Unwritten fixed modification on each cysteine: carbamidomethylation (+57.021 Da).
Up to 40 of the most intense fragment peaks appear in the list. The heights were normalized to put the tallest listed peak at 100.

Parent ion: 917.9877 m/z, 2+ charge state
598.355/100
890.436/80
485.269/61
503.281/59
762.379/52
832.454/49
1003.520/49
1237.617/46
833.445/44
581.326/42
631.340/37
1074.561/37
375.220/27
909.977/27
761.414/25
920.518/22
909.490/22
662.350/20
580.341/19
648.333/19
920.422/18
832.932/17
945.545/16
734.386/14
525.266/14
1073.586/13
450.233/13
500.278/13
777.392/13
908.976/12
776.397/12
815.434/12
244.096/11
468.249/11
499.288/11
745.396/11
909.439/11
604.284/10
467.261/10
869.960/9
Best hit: VALSNIYALQMQGAEVK (confident)
Mods: none; Precursor mass error: -2.7 ppm; Source protein: Aspartate carbamoyltransferase (pyrB, A0ABY0LSF1); Observed mass: 1833.961 Da
Annotated peaks: y3 at 375.220 | y5 at 503.281 | y6 at 631.340 | y7 at 762.379 | y8 at 890.436 | y9 at 1003.520 | y10 at 1074.561 | y11 at 1237.617 | y14++ at 776.397 | y15++ at 832.932 | b5 at 485.269 | b6 at 598.355 | b7 at 761.414 | b8 at 832.454 | b9 at 945.545 | b10 at 1073.586 | b5-H2O at 467.261 | b5-NH3 at 468.249 | b6-H2O at 580.341 | b6-NH3 at 581.326 | b8-NH3 at 815.434 | prec-H2O++ at 908.976

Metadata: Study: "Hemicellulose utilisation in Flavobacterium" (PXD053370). The sample material stems from Flavobacterium sp. F52. The sample: material: whole cells; medium: minimal A medium with glucose. Digestion enzyme: trypsin. Source instrument: Orbitrap Fusion.